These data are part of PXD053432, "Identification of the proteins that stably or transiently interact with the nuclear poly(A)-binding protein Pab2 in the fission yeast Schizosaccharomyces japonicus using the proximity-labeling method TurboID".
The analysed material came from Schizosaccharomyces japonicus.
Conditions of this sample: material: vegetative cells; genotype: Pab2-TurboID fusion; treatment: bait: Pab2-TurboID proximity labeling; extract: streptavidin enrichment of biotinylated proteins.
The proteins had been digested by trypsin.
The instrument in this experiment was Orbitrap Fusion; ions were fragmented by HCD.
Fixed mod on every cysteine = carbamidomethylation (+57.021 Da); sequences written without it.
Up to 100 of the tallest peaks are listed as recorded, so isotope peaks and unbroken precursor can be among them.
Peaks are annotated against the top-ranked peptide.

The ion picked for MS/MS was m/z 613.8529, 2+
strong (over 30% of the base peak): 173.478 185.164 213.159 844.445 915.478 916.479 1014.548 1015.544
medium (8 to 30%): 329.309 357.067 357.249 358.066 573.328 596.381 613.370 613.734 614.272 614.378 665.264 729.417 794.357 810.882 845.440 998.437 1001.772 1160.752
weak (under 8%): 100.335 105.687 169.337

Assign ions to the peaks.
357.249 [y3], 573.328 [y5], 729.417 [y7], 844.445 [y8], 915.478 [y9], 1014.548 [y10], 213.159 [b2], 185.164 [a2], 845.440 [y8 iso1], 916.479 [y9 iso1], 1015.544 [y10 iso1]

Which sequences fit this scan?
1. IVVADGVTDPLK, near certain, 99%

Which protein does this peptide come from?
anthranilate synthase (trp3, B6K2N8), residues 74 to 85.